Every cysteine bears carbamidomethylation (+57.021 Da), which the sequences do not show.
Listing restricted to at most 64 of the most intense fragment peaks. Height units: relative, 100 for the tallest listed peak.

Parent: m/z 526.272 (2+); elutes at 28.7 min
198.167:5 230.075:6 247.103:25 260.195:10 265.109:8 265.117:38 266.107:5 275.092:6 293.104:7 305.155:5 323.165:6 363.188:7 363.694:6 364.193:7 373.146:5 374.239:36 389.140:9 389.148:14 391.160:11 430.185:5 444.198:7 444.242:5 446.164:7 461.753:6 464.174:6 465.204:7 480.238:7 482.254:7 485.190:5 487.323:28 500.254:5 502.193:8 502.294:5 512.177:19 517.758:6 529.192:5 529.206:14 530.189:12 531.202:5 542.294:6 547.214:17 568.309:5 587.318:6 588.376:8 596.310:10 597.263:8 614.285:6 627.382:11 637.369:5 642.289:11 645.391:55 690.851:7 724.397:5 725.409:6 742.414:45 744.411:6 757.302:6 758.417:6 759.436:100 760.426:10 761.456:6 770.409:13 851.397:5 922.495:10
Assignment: EYNGTINIK
Conf.: confident
PTMs: none
Chemical formula: C46H74N12O16
Species: Candidatus Lokiarchaeum
Neutral mass: 1050.529 Da
Residues the ladder does not order: I8-K9
Explained peaks: y7 = 759.436, y6 = 645.391, y7-NH3 = 742.414, a2 = 265.117, y3 = 374.239, y4 = 487.323, b5-H2O = 547.214, b3-H2O = 389.148, y6-H2O = 627.382, y8 = 922.495, y2 = 260.195, y5 = 588.376, b4-H2O = 446.164, b4 = 464.174, prec-NH3++ = 517.758, y8++ = 461.753

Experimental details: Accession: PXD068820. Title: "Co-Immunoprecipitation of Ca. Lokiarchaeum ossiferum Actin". Sample organism: Candidatus Lokiarchaeum ossiferum. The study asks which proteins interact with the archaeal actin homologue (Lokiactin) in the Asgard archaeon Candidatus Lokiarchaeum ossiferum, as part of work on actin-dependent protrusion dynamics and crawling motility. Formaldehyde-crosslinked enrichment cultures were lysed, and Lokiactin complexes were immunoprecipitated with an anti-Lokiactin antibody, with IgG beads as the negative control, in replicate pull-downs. Sample conditions: material: formaldehyde-crosslinked cell lysate; treatment: anti-Lokiactin antibody pull-down; extract: immunoprecipitation, on-bead digest. Digest: trypsin. Instrument | timsTOF HT.